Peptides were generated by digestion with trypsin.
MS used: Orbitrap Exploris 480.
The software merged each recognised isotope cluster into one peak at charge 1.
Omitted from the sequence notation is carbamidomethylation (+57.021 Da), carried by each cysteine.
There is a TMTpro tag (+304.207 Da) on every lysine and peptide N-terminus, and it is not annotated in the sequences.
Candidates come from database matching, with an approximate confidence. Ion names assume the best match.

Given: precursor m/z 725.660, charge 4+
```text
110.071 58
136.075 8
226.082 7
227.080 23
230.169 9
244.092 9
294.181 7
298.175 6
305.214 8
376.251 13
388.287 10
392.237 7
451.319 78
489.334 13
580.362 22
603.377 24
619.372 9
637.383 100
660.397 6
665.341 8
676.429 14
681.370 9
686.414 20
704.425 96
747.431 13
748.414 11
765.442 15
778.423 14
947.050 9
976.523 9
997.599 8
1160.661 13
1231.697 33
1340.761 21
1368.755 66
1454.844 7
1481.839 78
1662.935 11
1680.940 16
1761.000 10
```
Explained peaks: 451.319 (y1+ +K) | 580.362 (y2+ +E) | 637.383 (y3+ +G) | 765.442 (y4+ +Q) | 376.251 (b1+ +A) | 489.334 (b2+ +L) | 603.377 (b4+ +GG) | 704.425 (b5+ +T) | 997.599 (b8+ +PPV) | 1160.661 (b9+ +Y) | 1231.697 (b10+ +A) | 1368.755 (b11+ +H) | 1481.839 (b12+ +L) | 619.372 (y3-H2O+) | 747.431 (y4-H2O+) | 748.414 (y4-NH3+) | 686.414 (b5-H2O+) | 1761.000 (b15-H2O+) | 676.429 (a5+) | 1340.761 (a11+) | 226.082 (internal-NE-H2O) | 244.092 (internal-NE) | 294.181 (internal-PPV) | 298.175 (internal-PTV) | 665.341 (internal-PPVYAH) | 681.370 (internal-PVYAHL) | 110.071 (immonium H) | 136.075 (immonium Y) | 305.214 (whole tag)
Sequence: ALGGTPPVYAHLPTVLNEQGEK
Certainty: near certain
Alternative assignments: nothing close
PTMs: only the fixed ones; Formula: C119[13C]14H213N29[15N]4O38; Calculated mass: 2898.6100 Da; Matched intensity: 87%; Cleavages seen: 13 of 21; Neutral mass: 2898.611 Da; Order taken from the database: P6-V8, P13-E18